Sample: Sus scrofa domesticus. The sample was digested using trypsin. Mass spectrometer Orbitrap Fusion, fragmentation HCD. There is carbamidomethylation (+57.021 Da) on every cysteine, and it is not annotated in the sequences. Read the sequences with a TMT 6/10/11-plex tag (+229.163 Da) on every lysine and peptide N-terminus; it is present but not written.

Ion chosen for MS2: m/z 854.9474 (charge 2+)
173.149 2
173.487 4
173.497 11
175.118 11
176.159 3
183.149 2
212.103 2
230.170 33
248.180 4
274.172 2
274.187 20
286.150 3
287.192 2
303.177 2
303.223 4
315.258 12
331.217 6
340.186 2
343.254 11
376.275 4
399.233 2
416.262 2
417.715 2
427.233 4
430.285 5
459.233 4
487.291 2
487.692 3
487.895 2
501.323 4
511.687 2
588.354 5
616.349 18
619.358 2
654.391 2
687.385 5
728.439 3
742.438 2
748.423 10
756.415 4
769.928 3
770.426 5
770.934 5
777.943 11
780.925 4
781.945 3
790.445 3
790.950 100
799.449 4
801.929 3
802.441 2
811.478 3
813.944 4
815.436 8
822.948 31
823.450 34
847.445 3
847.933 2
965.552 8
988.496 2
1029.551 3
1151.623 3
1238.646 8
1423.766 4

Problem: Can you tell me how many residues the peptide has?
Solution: It contains 14 residues.

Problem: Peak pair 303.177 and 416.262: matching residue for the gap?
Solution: A difference of 113.085 is observed; it matches leucine or isoleucine (L/I), residue mass 113.084.

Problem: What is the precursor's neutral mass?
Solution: First m/z − 1.00728, then × 2: 1707.880 Da.

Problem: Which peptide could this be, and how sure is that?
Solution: ISADAM[Oxidation]M[Oxidation]QALLGAR
Match probability: 99%

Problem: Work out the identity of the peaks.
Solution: 175.118 (y1); 230.170 (cleaved tag); 286.150 (y3-NH3); 303.177 (y3); 315.258 (a1); 343.254 (b1); 399.233 (y4-NH3); 416.262 (y4); 430.285 (b2); 501.323 (b3); 588.354 (a4); 616.349 (b4); 687.385 (b5); 728.439 (y7); 770.426 (b6-CH4SO); 811.478 (y8-CH4SO); 822.948 (parent-CH4SO^2); 823.450 (parent-CH4SO^2 isotope); 1029.551 (y10-CH4SO)

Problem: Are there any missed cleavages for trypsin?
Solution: Zero.

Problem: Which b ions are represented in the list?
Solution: b1, b2, b3, b4 and b5.